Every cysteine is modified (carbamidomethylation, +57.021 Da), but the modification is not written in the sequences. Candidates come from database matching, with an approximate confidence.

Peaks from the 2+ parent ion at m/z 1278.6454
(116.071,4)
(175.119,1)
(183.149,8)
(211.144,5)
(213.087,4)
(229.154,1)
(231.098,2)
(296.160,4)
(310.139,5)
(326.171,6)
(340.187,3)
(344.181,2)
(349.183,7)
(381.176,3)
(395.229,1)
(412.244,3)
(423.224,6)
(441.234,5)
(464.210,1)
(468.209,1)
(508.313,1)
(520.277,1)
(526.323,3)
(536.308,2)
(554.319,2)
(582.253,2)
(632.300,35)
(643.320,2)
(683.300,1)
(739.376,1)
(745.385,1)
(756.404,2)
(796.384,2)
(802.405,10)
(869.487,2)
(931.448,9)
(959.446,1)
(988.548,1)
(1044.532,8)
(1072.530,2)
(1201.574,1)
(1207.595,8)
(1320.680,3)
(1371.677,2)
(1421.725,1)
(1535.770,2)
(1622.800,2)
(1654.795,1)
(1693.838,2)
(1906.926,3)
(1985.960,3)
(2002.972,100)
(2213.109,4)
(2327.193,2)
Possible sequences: {"ETLPLPPDASNTLYIEGLPADSSR": "secure"}
Modified residues: none
Chemical formula: C112H178N28O40
Theoretical neutral mass: 2555.2755 Da
Mass error: +0.3 ppm
Explained intensity: 85%
Backbone bonds with an ion: 18 of 23
Precursor neutral mass: 2555.276 Da
Residues the ladder does not order: E1-T2, P6-D8, P19-A20
Ion assignments:
(116.071,4) ?
(175.119,1) y1
(183.149,8) int(LP-CO)
(211.144,5) int(LP)
(213.087,4) b2-H2O
(229.154,1) ?
(231.098,2) b2
(296.160,4) ?
(310.139,5) int(PPD)
(326.171,6) b3-H2O
(340.187,3) ?
(344.181,2) b3
(349.183,7) y3
(381.176,3) int(PPDA)
(395.229,1) ?
(412.244,3) ?
(423.224,6) b4-H2O
(441.234,5) b4
(464.210,1) y4
(468.209,1) int(PPDAS)
(508.313,1) ?
(520.277,1) int(PLPPD)
(526.323,3) a5
(536.308,2) b5-H2O
(554.319,2) b5
(582.253,2) int(PPDASN)
(632.300,35) y6
(643.320,2) ?
(683.300,1) ?
(739.376,1) ?
(745.385,1) y7
(756.404,2) ?
(796.384,2) ?
(802.405,10) y8
(869.487,2) ?
(931.448,9) y9
(959.446,1) ?
(988.548,1) ?
(1044.532,8) y10
(1072.530,2) ?
(1201.574,1) ?
(1207.595,8) y11
(1320.680,3) y12
(1371.677,2) ?
(1421.725,1) y13
(1535.770,2) y14
(1622.800,2) y15
(1654.795,1) ?
(1693.838,2) y16
(1906.926,3) ?
(1985.960,3) y19-NH3
(2002.972,100) y19
(2213.109,4) y21
(2327.193,2) ?

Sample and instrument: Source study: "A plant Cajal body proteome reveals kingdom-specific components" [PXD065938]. Sample from Nicotiana benthamiana. Conditions of this sample: material: leaf; extract: streptavidin-enriched biotinylated proteins; treatment: biotin labelling; method: Q Exactive HF, top7; pooled peak list. Digestion was done with trypsin. Peaks come from MaxQuant's processed lists, in which most multiply charged fragments are given as 1+.